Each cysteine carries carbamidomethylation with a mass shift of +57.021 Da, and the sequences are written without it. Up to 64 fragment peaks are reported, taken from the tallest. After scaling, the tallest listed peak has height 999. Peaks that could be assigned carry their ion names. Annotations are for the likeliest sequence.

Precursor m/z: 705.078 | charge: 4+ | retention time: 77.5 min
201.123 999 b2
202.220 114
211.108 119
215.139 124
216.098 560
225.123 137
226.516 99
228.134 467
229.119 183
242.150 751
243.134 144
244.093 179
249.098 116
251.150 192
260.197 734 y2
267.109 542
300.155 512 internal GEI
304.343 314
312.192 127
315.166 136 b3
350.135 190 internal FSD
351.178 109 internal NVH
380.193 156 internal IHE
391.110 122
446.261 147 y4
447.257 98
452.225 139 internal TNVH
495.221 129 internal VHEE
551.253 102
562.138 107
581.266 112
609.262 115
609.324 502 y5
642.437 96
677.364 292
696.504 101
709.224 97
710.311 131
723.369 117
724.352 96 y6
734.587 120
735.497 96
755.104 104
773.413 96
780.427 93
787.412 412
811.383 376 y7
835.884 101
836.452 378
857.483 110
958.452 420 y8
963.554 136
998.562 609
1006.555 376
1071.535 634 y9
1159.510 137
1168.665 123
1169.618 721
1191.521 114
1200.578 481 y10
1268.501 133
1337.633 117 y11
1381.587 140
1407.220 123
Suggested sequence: VTNVHEEAQEDDIHELFSDYGEIK
Probability: 0.90
Could also be: -
Elemental formula: C122H181N31O46
Monoisotopic mass: 2816.2777 Da
Backbone bonds with an ion: 11 of 23

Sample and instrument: The proteins were cleaved with trypsin. MS/MS acquired on Q Exactive.